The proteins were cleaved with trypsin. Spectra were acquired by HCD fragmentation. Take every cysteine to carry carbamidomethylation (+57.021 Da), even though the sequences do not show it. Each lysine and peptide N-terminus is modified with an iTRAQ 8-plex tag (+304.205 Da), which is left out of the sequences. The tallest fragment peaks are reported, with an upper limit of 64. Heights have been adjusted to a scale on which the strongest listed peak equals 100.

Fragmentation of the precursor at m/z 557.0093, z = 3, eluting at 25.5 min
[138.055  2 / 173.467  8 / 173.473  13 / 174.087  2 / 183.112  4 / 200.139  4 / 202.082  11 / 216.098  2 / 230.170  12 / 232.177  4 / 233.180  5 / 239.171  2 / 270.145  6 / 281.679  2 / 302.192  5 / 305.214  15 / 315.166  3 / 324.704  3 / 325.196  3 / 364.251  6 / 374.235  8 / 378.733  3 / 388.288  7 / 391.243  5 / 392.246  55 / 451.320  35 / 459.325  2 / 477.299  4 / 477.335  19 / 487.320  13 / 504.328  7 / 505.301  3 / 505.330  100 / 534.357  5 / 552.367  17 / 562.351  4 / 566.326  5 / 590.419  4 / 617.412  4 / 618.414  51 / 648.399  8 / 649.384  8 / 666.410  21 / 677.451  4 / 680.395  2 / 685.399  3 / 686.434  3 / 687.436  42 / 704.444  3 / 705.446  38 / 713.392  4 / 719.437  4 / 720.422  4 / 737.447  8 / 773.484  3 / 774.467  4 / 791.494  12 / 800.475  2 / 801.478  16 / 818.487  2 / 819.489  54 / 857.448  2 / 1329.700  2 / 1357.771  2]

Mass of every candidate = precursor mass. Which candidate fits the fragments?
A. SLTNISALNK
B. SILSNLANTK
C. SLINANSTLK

B
b and y ions matched to peaks: 4 for A, 9 for B and 4 for C.

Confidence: 0.99
Annotated peaks:
174.087 → int(SN-CO)
202.082 → int(SN)
216.098 → int(NT)
305.214 → intact tag
315.166 → int(LSN)
324.704 → y3-H2O++
325.196 → y3-NH3++
364.251 → a1+
392.246 → b1+
451.320 → y1+
477.335 → a2+
487.320 → b2-H2O+
505.330 → b2+
534.357 → y2-H2O+
552.367 → y2+
590.419 → a3+
618.414 → b3+
648.399 → y3-H2O+
649.384 → y3-NH3+
666.410 → y3+
677.451 → a4+
687.436 → b4-H2O+
705.446 → b4+
719.437 → y4-H2O+
720.422 → y4-NH3+
737.447 → y4+
791.494 → a5+
801.478 → b5-H2O+
819.489 → b5+